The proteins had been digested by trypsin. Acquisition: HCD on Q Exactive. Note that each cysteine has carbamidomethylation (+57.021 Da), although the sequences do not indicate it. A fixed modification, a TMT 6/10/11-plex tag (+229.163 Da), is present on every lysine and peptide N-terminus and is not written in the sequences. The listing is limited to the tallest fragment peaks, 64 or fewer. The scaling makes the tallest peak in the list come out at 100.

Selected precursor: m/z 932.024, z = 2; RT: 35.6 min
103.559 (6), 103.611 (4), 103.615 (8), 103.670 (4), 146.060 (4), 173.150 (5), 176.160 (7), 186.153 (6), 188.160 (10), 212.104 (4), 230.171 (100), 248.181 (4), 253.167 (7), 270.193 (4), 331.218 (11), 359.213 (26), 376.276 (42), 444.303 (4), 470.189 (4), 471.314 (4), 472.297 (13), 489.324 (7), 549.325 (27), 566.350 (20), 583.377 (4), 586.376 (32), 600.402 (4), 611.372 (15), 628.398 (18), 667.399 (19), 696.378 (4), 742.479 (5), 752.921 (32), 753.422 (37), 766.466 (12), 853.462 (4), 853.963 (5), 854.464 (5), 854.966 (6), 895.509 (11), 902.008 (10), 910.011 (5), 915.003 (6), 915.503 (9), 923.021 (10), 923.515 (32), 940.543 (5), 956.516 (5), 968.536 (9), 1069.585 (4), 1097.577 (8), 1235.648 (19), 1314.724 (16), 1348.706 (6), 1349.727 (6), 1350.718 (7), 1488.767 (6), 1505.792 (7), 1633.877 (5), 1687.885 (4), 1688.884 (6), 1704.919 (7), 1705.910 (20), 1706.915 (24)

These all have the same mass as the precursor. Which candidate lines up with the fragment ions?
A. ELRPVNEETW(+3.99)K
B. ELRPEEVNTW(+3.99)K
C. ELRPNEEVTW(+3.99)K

C
Matched b and y fragment ions: 9 for A, 9 for B and 13 for C.

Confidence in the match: good, 90%
Fragment annotation:
| m/z | ion |
|---|---|
| 376.276 | y1 |
| 566.350 | y2 |
| 667.399 | y3 |
| 766.466 | y4 |
| 895.509 | y5 |
| 1235.648 | y8 |
| 696.378 | y9++ |
| 752.921 | y10++ |
| 359.213 | b1 |
| 472.297 | b2 |
| 628.398 | b3 |
| 968.536 | b6 |
| 1097.577 | b7 |
| 549.325 | y2-NH3 |
| 611.372 | b3-NH3 |
| 331.218 | a1 |
| 444.303 | a2 |
| 600.402 | a3 |
| 940.543 | a6 |
| 1069.585 | a7 |
| 923.021 | prec-H2O++ |
| 923.515 | prec-NH3++ |
| 212.104 | int(PN) |
| 270.193 | int(LR) |
| 470.189 | int(PNEE) |
| 230.171 | intact tag |
| 753.422 | y10++ isotope |